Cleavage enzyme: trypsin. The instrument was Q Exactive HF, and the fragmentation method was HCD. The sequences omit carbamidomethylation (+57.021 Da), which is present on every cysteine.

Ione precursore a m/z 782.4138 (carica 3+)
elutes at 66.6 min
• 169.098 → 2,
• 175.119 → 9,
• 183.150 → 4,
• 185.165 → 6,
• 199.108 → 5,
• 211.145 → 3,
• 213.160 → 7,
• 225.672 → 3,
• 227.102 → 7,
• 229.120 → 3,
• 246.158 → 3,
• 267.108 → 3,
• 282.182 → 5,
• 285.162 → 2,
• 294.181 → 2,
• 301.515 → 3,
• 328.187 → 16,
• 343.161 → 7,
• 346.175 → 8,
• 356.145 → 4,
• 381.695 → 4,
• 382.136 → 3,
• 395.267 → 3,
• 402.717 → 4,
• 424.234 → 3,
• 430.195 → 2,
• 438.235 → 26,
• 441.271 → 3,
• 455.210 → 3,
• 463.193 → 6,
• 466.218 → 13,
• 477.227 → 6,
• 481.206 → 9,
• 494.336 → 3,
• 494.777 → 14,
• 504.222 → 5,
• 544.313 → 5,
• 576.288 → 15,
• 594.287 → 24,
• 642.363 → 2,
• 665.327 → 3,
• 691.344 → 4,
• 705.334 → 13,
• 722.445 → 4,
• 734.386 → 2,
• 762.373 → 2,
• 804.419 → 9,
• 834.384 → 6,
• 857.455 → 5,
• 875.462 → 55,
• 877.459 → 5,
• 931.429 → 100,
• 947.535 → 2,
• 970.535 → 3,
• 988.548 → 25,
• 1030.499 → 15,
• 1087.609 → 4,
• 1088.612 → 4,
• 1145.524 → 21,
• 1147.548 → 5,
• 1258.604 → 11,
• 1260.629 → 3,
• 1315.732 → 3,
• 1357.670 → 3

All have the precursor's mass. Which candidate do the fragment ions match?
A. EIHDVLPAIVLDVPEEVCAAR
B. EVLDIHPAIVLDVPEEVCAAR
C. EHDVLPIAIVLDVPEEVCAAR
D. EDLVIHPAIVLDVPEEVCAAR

Answer: C
Matched b and y fragment ions: 22 for A, 22 for B, 27 for C and 21 for D.

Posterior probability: 98%
Interpreted peaks: 175.119 = y1; 246.158 = y2; 477.227 = y4; 576.288 = y5; 705.334 = y6; 834.384 = y7; 931.429 = y8; 466.218 = y8^2+; 1030.499 = y9; 1145.524 = y10; 1258.604 = y11; 1357.670 = y12; 267.108 = b2; 382.136 = b3; 481.206 = b4; 594.287 = b5; 691.344 = b6; 346.175 = b6^2+; 804.419 = b7; 402.717 = b7^2+; 875.462 = b8; 438.235 = b8^2+; 988.548 = b9; 494.777 = b9^2+; 1087.609 = b10; 544.313 = b10^2+; 1315.732 = b12; 463.193 = b4-H2O; 857.455 = b8-H2O; 970.535 = b9-H2O; 183.150 = LP-CO internal; 185.165 = VL-CO internal; 199.108 = PE-CO internal; 211.145 = LP internal; 213.160 = VL internal; 227.102 = PE internal; 229.120 = LD internal; 282.182 = PIA internal; 328.187 = DVL internal; 356.145 = PEE internal; 395.267 = LPIA internal; 441.271 = IVLD internal; 455.210 = VPEE internal; 494.336 = PIAIV internal; 1088.612 = b10 isotope